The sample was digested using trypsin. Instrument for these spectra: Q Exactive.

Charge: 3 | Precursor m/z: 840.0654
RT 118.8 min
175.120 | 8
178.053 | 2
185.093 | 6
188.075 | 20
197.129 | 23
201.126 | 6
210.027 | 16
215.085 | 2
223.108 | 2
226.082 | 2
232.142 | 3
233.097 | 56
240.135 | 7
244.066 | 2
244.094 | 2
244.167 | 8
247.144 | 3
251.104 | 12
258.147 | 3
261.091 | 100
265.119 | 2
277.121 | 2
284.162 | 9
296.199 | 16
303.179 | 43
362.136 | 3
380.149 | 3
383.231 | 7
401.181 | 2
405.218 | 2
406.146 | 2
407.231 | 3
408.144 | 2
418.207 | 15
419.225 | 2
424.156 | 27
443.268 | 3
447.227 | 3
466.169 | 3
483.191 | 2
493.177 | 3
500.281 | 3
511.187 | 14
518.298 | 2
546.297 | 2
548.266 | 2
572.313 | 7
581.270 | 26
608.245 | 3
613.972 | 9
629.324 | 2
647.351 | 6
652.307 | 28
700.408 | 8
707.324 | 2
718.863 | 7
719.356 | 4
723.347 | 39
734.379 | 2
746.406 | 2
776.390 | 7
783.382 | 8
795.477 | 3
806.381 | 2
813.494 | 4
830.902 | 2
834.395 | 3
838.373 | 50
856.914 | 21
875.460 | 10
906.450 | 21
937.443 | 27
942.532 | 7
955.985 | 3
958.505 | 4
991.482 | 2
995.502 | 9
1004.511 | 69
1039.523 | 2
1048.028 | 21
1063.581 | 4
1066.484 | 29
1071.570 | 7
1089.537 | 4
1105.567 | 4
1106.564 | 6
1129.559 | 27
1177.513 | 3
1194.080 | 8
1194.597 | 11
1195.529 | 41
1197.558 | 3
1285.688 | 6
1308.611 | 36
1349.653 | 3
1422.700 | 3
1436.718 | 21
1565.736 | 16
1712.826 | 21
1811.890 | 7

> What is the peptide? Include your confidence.
MEYSPVVFEKLEEVDAAYDAGR [secure]

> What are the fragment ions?
175.120 → y1
232.142 → y2
303.179 → y3
418.207 → y4
581.270 → y5
652.307 → y6
723.347 → y7
838.373 → y8
937.443 → y9
1066.484 → y10
1195.529 → y11
1308.611 → y12
1436.718 → y13
718.863 → y13++
783.382 → y14++
1712.826 → y15
856.914 → y15++
1811.890 → y16
906.450 → y16++
955.985 → y17++
1004.511 → y18++
1048.028 → y19++
1129.559 → y20++
1194.080 → y21++
261.091 → b2
424.156 → b3
511.187 → b4
608.245 → b5
806.381 → b7
401.181 → y4-NH3
1177.513 → y11-H2O
995.502 → y18-H2O++
406.146 → b3-H2O
493.177 → b4-H2O
233.097 → a2
483.191 → a4
834.395 → precursor-NH3+++
185.093 → SP internal
197.129 → PV internal
223.108 → YS-CO internal
240.135 → EK-H2O internal
244.094 → DAG internal
247.144 → VF internal
251.104 → YS internal
258.147 → EK internal
277.121 → FE internal
284.162 → SPV internal
296.199 → PVV internal
362.136 → EYS-H2O internal
380.149 → EYS internal
383.231 → SPVV internal
405.218 → FEK internal
443.268 → PVVF internal
447.227 → YSPV internal
518.298 → FEKL internal
572.313 → PVVFE internal
700.408 → PVVFEK internal

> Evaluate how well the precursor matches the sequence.
theoretical_mz=840.0651; error=+0.4 ppm.

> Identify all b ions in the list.
b2, b3, b4, b5 and b7.

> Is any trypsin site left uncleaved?
Missed sites: 1, after K10.